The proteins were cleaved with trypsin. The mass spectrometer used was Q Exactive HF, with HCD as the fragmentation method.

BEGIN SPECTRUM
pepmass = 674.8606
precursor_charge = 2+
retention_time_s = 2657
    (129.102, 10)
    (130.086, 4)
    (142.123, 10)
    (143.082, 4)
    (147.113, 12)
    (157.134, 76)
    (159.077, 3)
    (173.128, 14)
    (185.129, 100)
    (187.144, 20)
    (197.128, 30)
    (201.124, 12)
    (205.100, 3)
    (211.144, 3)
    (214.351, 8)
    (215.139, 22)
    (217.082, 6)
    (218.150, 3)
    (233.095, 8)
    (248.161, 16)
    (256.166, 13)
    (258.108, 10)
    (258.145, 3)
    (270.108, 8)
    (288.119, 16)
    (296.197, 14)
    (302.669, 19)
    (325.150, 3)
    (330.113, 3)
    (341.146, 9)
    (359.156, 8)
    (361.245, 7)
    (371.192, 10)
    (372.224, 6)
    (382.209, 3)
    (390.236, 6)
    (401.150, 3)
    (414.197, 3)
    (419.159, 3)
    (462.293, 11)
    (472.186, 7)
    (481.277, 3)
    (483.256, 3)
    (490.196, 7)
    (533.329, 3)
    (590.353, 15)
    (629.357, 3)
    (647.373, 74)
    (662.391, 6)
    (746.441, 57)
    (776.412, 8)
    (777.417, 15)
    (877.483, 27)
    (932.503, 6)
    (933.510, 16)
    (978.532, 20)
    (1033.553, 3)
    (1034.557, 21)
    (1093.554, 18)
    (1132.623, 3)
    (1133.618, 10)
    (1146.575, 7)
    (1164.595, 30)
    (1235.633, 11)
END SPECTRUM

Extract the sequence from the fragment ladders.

A neutral mass of 1347.707 Da follows from the precursor at m/z 674.8606 with charge 2+.

Series: y; read from: C-terminus; start: water plus a proton (19.018):
y1 147.113: +128.095 = K
y2 248.161: +101.048 = T
y3 361.245: +113.084 = L/I
y4 462.293: +101.048 = T
y5 533.329: +71.036 = A
y6 590.353: +57.024 = G
y7 647.373: +57.020 = G
y8 746.441: +99.068 = V
y9 877.483: +131.042 = M
y10 978.532: +101.049 = T
y11 1093.554: +115.022 = D
y12 1164.595: +71.041 = A
y13 1235.633: +71.038 = A
The whole peptide (MH+) lies 113.08 above the last y ion, matching L/I

b series read N-terminus first; origin at a proton (1.007):
b2 185.129: +184.122 = a gap that could be A + L/I
b3 256.166: +71.037 = A
b4 371.192: +115.026 = D

IAADTMVGGATLTK matches; calculated mass 1347.707 Da. Caveat: nothing in these steps tells L from I.

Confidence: 0.99
Fragment matches: 147.113: y1 +K, 248.161: y2 +T, 361.245: y3 +L, 462.293: y4 +T, 533.329: y5 +A, 590.353: y6 +G, 647.373: y7 +G, 746.441: y8 +V, 877.483: y9 +M, 978.532: y10 +T, 1093.554: y11 +D, 1164.595: y12 +A, 1235.633: y13 +A, 185.129: b2 +IA, 256.166: b3 +A, 371.192: b4 +D, 129.102: y1-H2O, 130.086: y1-NH3, 629.357: y7-H2O, 1146.575: y12-H2O, 157.134: a2, 143.082: int AA, 187.144: int TL-CO, 197.128: int TL-H2O, 205.100: int TM-CO, 215.139: int TL, 217.082: int DT, 233.095: int TM, 258.108: int AAD, 270.108: int ADT-H2O, 288.119: int ADT, 359.156: int AADT, 419.159: int ADTM